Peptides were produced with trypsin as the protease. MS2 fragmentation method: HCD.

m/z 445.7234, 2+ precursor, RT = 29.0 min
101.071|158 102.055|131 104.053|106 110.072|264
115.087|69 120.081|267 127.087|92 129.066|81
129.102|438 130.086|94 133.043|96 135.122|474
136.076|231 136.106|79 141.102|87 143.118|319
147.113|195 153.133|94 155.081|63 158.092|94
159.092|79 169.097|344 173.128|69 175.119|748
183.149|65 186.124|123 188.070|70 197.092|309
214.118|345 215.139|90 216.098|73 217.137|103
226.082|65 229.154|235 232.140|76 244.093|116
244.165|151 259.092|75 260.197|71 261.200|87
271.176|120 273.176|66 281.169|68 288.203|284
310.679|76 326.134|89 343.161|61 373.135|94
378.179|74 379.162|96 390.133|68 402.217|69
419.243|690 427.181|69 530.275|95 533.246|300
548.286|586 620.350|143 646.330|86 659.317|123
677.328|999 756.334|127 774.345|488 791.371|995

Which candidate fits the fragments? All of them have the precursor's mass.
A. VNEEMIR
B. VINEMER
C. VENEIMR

Best fit: A
How many b and y ions match? 8 for A, 2 for B and 5 for C.

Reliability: near certain
Peaks accounted for:
175.119,y1
288.203,y2
419.243,y3
548.286,y4
677.328,y5
791.371,y6
214.118,b2
343.161,b3
158.092,y1-NH3
271.176,y2-NH3
402.217,y3-NH3
530.275,y4-H2O
659.317,y5-H2O
774.345,y6-NH3
197.092,b2-NH3
326.134,b3-NH3
186.124,a2
216.098,int(NE-CO)
226.082,int(NE-H2O)
244.093,int(NE)
259.092,int(EE)
373.135,int(NEE)
390.133,int(EEM)
102.055,imm. E
104.053,imm. M